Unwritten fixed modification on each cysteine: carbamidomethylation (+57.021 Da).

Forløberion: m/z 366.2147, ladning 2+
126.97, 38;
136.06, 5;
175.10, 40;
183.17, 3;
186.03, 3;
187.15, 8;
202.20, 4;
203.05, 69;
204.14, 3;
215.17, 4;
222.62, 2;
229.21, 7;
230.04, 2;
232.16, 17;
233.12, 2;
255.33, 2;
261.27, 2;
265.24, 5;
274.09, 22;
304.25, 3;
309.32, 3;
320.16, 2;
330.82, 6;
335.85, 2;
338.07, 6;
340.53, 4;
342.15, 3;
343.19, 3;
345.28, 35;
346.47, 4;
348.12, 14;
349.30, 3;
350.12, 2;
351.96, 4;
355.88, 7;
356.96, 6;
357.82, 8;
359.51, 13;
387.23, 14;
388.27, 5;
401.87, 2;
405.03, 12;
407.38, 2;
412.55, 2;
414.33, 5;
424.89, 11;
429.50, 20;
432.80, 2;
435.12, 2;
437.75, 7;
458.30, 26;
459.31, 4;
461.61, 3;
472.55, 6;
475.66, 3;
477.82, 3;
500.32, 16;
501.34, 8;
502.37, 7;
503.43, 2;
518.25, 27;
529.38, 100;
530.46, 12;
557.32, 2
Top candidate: AMALAVR
ID confidence: uncertain, 50%
Other contenders: AAMLAVR (outside chance, 15%); anything else (outside chance, 35%)
Two adjacent residues could be the other way round.
Matched peaks (best match):
126.97, 38 [?];
136.06, 5 [?];
175.10, 40 [y1 or a2];
183.17, 3 [?];
186.03, 3 [?];
187.15, 8 [?];
202.20, 4 [?];
203.05, 69 [b2];
204.14, 3 [?];
215.17, 4 [?];
222.62, 2 [?];
229.21, 7 [?];
230.04, 2 [?];
232.16, 17 [?];
233.12, 2 [?];
255.33, 2 [?];
261.27, 2 [?];
265.24, 5 [?];
274.09, 22 [b3 or y2];
304.25, 3 [?];
309.32, 3 [?];
320.16, 2 [?];
330.82, 6 [?];
335.85, 2 [?];
338.07, 6 [?];
340.53, 4 [?];
342.15, 3 [?];
343.19, 3 [?];
345.28, 35 [y3];
346.47, 4 [?];
348.12, 14 [?];
349.30, 3 [?];
350.12, 2 [?];
351.96, 4 [?];
355.88, 7 [?];
356.96, 6 [?];
357.82, 8 [?];
359.51, 13 [?];
387.23, 14 [b4];
388.27, 5 [b4 isotope];
401.87, 2 [?];
405.03, 12 [?];
407.38, 2 [?];
412.55, 2 [?];
414.33, 5 [?];
424.89, 11 [?];
429.50, 20 [?];
432.80, 2 [?];
435.12, 2 [?];
437.75, 7 [?];
458.30, 26 [y4];
459.31, 4 [y4 isotope];
461.61, 3 [?];
472.55, 6 [?];
475.66, 3 [?];
477.82, 3 [?];
500.32, 16 [?];
501.34, 8 [?];
502.37, 7 [?];
503.43, 2 [?];
518.25, 27 [?];
529.38, 100 [y5];
530.46, 12 [y5 isotope];
557.32, 2 [b6]

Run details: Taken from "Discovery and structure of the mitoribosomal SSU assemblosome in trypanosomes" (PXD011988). The analysed material came from Trypanosoma brucei brucei TREU927. The sample: strain: TREU927; material: affinity-purified mitoribosomal small subunit assembly intermediate. The proteins underwent trypsin digestion. Data acquired on LTQ Orbitrap Elite. MS2 resolution: low (0.5 m/z tolerance).